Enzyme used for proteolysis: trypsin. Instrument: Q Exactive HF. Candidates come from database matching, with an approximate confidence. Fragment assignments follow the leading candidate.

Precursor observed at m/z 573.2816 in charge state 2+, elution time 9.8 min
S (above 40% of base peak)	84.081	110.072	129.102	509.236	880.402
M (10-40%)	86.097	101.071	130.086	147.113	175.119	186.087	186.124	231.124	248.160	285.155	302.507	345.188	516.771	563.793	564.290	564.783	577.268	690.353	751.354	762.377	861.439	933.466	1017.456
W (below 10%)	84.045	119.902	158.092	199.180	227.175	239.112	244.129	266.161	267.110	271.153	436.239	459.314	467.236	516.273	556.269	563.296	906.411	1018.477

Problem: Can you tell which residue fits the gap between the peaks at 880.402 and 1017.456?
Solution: The observed gap, 137.054, agrees with the residue mass of histidine (H), 137.059.

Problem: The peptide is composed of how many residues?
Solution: Its length is 9 residues.

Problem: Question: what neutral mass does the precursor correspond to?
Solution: Result 1144.549 Da; calc: (m/z − 1.00728) × 2.

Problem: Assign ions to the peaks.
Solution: 147.113: y(1) +K | 248.160: y(2) +T | 436.239: y(4) +ST | 751.354: y(6) +WE | 880.402: y(7) +E | 1017.456: y(8) +H | 509.236: y(8)^2+ | 266.161: b(2) +KH | 129.102: y(1)-H2O | 130.086: y(1)-NH3 | 84.045: Imm-E-H2O | 84.081: Imm-K-NH3 | 110.072: Imm-H

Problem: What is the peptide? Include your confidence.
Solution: KHEWESTTK
P(correct): 99%

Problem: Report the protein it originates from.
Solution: Spectrin beta chain (A0A7M7QIP2), residues 2260 to 2268; number of other genes with the same peptide: 7.

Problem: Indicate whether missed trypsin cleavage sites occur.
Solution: 1 missed: after K1.

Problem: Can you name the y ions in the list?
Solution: y1, y2, y4, y6, y7 and y8.

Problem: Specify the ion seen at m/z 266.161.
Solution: m/z 266.161 = b(2); the first 2 residues (KH), charge 1+.